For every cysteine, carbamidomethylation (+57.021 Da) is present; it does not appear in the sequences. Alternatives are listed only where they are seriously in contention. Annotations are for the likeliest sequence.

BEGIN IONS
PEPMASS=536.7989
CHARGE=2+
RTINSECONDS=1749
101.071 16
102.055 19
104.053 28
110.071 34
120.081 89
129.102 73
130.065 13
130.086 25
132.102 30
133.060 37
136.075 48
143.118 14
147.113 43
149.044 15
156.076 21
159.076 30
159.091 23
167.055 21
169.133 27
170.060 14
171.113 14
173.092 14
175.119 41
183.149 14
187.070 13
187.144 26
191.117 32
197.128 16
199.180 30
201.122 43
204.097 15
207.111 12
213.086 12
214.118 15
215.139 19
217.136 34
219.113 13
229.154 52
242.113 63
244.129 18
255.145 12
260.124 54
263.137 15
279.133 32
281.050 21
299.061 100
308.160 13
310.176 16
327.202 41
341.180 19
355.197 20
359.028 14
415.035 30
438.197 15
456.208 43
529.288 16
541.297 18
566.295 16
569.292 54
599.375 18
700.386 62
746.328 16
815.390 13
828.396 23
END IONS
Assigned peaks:
132.102 → y1+
700.386 → y6+
159.076 → b2+
260.124 → b3+
828.396 → b8+
242.113 → b3-H2O+
355.197 → b4-H2O+
Leading candidate: TGTIPDKDIL - 99%
Mods: none
Calculated mass: 1071.5812 Da
Mass error: +1.9 ppm
Taxon: Arabidopsis thaliana
Peptide ends: one end was not made by the enzyme

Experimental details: The sample was taken from Arabidopsis thaliana. Sample details: material: anthers; time: flower stage 12-15; genotype: QQS overexpression (35S:QQS-Flag); extract: anti-FLAG immunoprecipitation. The protein sample was treated with trypsin for digestion. Tandem mass spectra were obtained on LTQ by means of HCD fragmentation.